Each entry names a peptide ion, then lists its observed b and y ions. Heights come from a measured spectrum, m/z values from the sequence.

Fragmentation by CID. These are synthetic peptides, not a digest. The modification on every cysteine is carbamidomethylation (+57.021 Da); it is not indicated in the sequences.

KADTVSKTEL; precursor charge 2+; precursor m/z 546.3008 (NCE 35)
200.139 | 9 b2
258.145 | 1 b5++
261.145 | 4 y2
289.163 | 1 y5++
301.661 | 1 b6++
315.166 | 31 b3
362.192 | 9 y3
365.708 | 2 b7++
389.221 | 3 y7++
416.214 | 17 b4
416.232 | 17 b8++
480.753 | 100 b9++
482.253 | 3 y9++
490.287 | 93 y4
515.282 | 58 b5
577.319 | 50 y5
602.314 | 21 b6
676.388 | 19 y6
730.409 | 75 b7
777.435 | 38 y7
831.457 | 18 b8
892.462 | 43 y8
960.500 | 4 b9
963.499 | 52 y9

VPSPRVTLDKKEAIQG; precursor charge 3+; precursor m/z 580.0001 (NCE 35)
197.128 | 4 b2
204.098 | 4 y2
269.161 | 1 b5++
284.160 | 2 b3
317.182 | 1 y3
323.182 | 1 y6++
369.219 | 2 b7++
381.213 | 1 b4
387.229 | 9 y7++
388.219 | 1 y4
483.274 | 5 b9++
501.285 | 3 y9++
517.262 | 8 y5
537.314 | 4 b5
547.322 | 100 b10++
551.809 | 4 y10++
601.343 | 1 y11++
611.369 | 2 b11++
636.383 | 1 b6
645.357 | 4 y6
675.891 | 3 b12++
679.394 | 1 y12++
711.409 | 6 b13++
727.920 | 14 y13++
737.430 | 2 b7
767.951 | 55 b14++
771.436 | 39 y14++
773.452 | 7 y7
819.962 | 25 y15++
850.515 | 2 b8
888.479 | 2 y8
965.541 | 6 b9
1001.563 | 1 y9
1093.636 | 1 b10
1102.610 | 1 y10
1201.679 | 1 y11

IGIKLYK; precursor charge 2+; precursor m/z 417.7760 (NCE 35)
147.113 | 15 y1
171.113 | 19 b2
206.650 | 1 b4++
263.192 | 1 b5++
276.181 | 1 y4++
284.197 | 5 b3
310.176 | 18 y2
332.723 | 26 y5++
344.723 | 1 b6++
361.234 | 90 y6++
412.292 | 4 b4
423.260 | 14 y3
525.376 | 14 b5
551.355 | 42 y4
664.439 | 44 y5
688.439 | 59 b6
721.461 | 100 y6

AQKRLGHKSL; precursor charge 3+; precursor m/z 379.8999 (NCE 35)
110.071 | 1 imm H
132.102 | 10 y1
174.118 | 1 y3++
200.103 | 11 b2
219.134 | 15 y2
242.648 | 6 y4++
242.653 | 6 b4++
299.195 | 2 b5++
327.700 | 5 y6++
327.706 | 5 b6++
328.198 | 5 b3
347.229 | 7 y3
396.235 | 20 b7++
405.751 | 9 y7++
460.283 | 100 b8++
469.798 | 87 y8++
484.288 | 8 y4
484.299 | 8 b4
503.799 | 38 b9++
533.828 | 14 y9++
541.309 | 5 y5
597.383 | 1 b5
654.393 | 3 y6
654.405 | 3 b6
791.464 | 4 b7
810.494 | 1 y7

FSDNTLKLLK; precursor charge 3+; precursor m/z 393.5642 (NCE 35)
147.113 | 1 y1
187.144 | 1 y3++
235.108 | 5 b2
251.192 | 1 y4++
260.197 | 1 y2
307.734 | 1 y5++
350.135 | 1 b3
358.257 | 1 y6++
373.281 | 2 y3
403.706 | 1 b7++
415.279 | 8 y7++
460.248 | 1 b8++
464.178 | 3 b4
472.792 | 44 y8++
501.376 | 2 y4
516.308 | 100 y9++
516.790 | 100 b9++
565.225 | 1 b5
614.460 | 1 y5
678.309 | 1 b6
715.508 | 1 y6
806.404 | 1 b7
829.551 | 1 y7
919.488 | 1 b8

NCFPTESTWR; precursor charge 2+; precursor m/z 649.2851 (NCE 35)
275.081 | 26 b2
339.664 | 1 y5++
361.198 | 4 y2
390.188 | 1 y6++
422.149 | 40 b3
438.714 | 3 y7++
462.246 | 3 y3
512.248 | 8 y8++
519.202 | 2 b4
549.278 | 8 y4
592.264 | 10 y9++
620.250 | 3 b5
678.321 | 4 y5
749.292 | 5 b6
779.368 | 3 y6
836.324 | 1 b7
876.421 | 100 y7
937.372 | 1 b8
1023.489 | 53 y8
1123.451 | 2 b9
1183.520 | 1 y9

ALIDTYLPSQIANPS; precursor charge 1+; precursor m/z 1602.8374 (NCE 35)
501.267 | 1 y5
514.287 | 1 b5
629.325 | 1 y6
677.350 | 7 b6
716.357 | 1 y7
790.435 | 10 b7
813.410 | 49 y8
887.487 | 4 b8
926.494 | 13 y9
974.519 | 3 b9
1089.557 | 2 y10
1102.578 | 16 b10
1190.605 | 2 y11
1215.662 | 33 b11
1286.699 | 21 b12
1305.632 | 1 y12
1400.742 | 100 b13
1418.716 | 1 y13
1497.795 | 6 b14
1531.800 | 1 y14

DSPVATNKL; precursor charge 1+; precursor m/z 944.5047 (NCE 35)
374.240 | 7 y3
399.187 | 2 b4
470.225 | 6 b5
475.287 | 14 y4
546.325 | 19 y5
571.272 | 11 b6
645.393 | 3 y6
685.315 | 14 b7
742.446 | 41 y7
813.410 | 37 b8
829.478 | 100 y8

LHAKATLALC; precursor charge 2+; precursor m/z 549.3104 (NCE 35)
179.048 | 40 y1
251.150 | 39 b2
261.163 | 1 b5++
292.133 | 49 y2
322.187 | 12 b3
363.170 | 12 y3
403.748 | 7 b8++
424.239 | 1 y8++
450.282 | 7 b4
460.290 | 57 b9++
476.254 | 9 y4
492.768 | 37 y9++
521.319 | 8 b5
577.301 | 4 y5
622.367 | 9 b6
648.339 | 4 y6
735.451 | 23 b7
776.433 | 13 y7
806.488 | 53 b8
847.471 | 63 y8
919.572 | 100 b9
984.530 | 1 y9

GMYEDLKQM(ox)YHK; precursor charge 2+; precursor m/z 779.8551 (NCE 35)
284.172 | 15 y2
352.133 | 17 b3
419.194 | 2 b7++
425.716 | 3 y6++
447.235 | 23 y3
481.175 | 9 b4
482.258 | 11 y7++
539.771 | 21 y8++
556.741 | 3 b9++
594.270 | 38 y4
596.202 | 34 b5
604.292 | 20 y9++
638.273 | 2 b10++
685.824 | 100 y10++
706.802 | 78 b11++
709.286 | 61 b6
722.329 | 84 y5
751.344 | 20 y11++
837.381 | 10 b7
850.424 | 76 y6
963.508 | 83 y7
965.440 | 38 b8
1078.535 | 48 y8
1112.475 | 20 b9
1207.578 | 18 y9
1275.538 | 43 b10
1370.641 | 7 y10
1412.597 | 18 b11

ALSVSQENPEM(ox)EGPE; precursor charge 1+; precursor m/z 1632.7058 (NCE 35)
578.213 | 5 y5
586.320 | 1 b6
707.255 | 1 y6
715.362 | 1 b7
804.308 | 100 y7
829.405 | 9 b8
918.351 | 37 y8
926.458 | 2 b9
1047.394 | 11 y9
1055.500 | 11 b10
1175.452 | 8 y10
1202.536 | 21 b11
1262.484 | 46 y11
1331.578 | 72 b12
1361.553 | 6 y12
1388.600 | 52 b13
1448.585 | 21 y13
1485.653 | 8 b14
1561.669 | 1 y14

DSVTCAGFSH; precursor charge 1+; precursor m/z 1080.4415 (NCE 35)
390.177 | 11 y3
403.182 | 4 b4
447.199 | 30 y4
518.236 | 29 y5
563.213 | 3 b5
634.250 | 6 b6
678.266 | 23 y6
691.272 | 9 b7
779.314 | 62 y7
838.340 | 25 b8
878.383 | 20 y8
925.372 | 29 b9
965.415 | 100 y9

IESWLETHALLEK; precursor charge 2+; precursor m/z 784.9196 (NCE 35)
243.134 | 5 b2
276.155 | 5 y2
330.166 | 5 b3
355.713 | 1 y6++
389.239 | 12 y3
406.237 | 1 y7++
502.324 | 11 y4
516.245 | 8 b4
527.301 | 8 y9++
534.261 | 1 b9++
573.361 | 16 y5
590.803 | 1 b10++
620.340 | 10 y10++
629.329 | 4 b5
647.346 | 2 b11++
663.856 | 100 y11++
710.420 | 25 y6
728.378 | 25 y12++
758.372 | 3 b6
811.467 | 36 y7
859.420 | 1 b7
940.510 | 69 y8
996.479 | 6 b8
1053.594 | 55 y9
1067.516 | 12 b9
1180.600 | 23 b10
1239.673 | 10 y10
1293.684 | 18 b11
1326.705 | 21 y11
1422.726 | 13 b12
1455.748 | 1 y12